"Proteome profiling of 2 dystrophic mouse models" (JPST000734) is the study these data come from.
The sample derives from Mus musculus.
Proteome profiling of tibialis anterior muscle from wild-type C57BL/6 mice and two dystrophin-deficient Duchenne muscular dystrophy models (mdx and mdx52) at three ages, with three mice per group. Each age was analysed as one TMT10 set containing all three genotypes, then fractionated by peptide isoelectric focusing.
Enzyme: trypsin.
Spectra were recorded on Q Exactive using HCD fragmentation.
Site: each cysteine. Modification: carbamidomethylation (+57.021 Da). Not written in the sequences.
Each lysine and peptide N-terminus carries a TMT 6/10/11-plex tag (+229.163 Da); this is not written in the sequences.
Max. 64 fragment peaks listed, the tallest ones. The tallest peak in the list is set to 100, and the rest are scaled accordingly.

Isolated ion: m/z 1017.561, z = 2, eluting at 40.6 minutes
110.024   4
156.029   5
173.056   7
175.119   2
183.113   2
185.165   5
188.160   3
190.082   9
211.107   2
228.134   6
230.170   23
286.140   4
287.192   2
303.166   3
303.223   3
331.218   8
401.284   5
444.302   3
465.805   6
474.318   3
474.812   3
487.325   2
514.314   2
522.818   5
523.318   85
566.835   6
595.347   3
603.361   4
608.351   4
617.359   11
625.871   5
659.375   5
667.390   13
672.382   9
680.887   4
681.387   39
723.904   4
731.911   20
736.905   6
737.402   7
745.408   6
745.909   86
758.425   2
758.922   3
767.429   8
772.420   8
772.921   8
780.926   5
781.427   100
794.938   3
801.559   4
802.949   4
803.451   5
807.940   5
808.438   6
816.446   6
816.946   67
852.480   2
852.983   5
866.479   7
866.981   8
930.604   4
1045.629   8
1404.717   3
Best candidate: TLKEDSTQEAAVLNG
How sure: 0.99
Competing matches: none
PTMs: only the fixed ones
Cleavages seen: 12 of 14
Measured neutral mass: 2033.107 Da
Peptide ends: one end was not made by the enzyme
Stretches of unproven order: S6-T7, N14-G15
Interpreted peaks: 173.06 y2-NH3 | 190.08 y2 | 228.13 int LN | 230.17 whole tag | 286.14 y3-NH3 | 303.17 y3 | 303.22 a1 | 331.22 b1 | 444.30 b2 | 608.35 b7-H2O++ | 617.36 b7++ | 672.38 b8-H2O++ | 681.39 b8++ | 736.91 b9-H2O++ | 737.40 b9-NH3++ | 745.91 b9++ | 772.42 b10-H2O++ | 772.92 b10-NH3++ | 781.43 b10++ | 801.56 b3 | 807.94 b11-H2O++ | 808.44 b11-NH3++ | 816.95 b11++ | 866.48 b12++ | 866.98 b12++ M+1 | 930.60 b4 | 1045.63 b5